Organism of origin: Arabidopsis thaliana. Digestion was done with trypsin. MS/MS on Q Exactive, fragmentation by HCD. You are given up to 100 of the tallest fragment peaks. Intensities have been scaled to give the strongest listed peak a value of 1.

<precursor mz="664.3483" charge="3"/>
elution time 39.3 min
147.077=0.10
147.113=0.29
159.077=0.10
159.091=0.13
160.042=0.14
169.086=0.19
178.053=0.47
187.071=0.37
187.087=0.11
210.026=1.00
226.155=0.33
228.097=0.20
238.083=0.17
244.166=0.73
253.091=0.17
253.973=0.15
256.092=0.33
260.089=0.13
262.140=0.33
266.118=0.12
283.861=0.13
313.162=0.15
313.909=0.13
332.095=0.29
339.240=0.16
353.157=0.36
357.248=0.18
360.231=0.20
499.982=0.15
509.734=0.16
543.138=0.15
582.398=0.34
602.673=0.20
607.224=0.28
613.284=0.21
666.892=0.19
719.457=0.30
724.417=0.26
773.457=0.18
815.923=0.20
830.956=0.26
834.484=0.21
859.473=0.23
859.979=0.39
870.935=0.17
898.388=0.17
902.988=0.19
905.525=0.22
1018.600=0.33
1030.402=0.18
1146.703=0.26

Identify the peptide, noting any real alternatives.
#1 [Acetyl]-GSSGDVNWKLADHPKLPK (prob. 99%)

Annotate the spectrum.
y1 = 147.113, a2 = 159.077, imm W = 159.091, b2 = 187.071, y2-18 = 226.155, y2 = 244.166, internal DH = 253.091, b3-18 = 256.092, internal SGD = 260.089, y3-18 = 339.240, y3 = 357.248, y6^2 = 360.231, y5 = 582.398, y11^2 = 666.892, y6 = 719.457, y13^2 = 773.457, y14^2 = 830.956, y7 = 834.484, y15^2 = 859.473, y15^2 M+1 = 859.979, y16^2 = 902.988, y8 = 905.525, y9 = 1018.600, y10 = 1146.703

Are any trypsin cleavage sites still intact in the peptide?
The chain stayed uncut after K9 and K15, which makes 2.

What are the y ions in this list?
y1, y2, y3, y5, y6, y7, y8, y9, y10, y11, y13, y14, y15 and y16.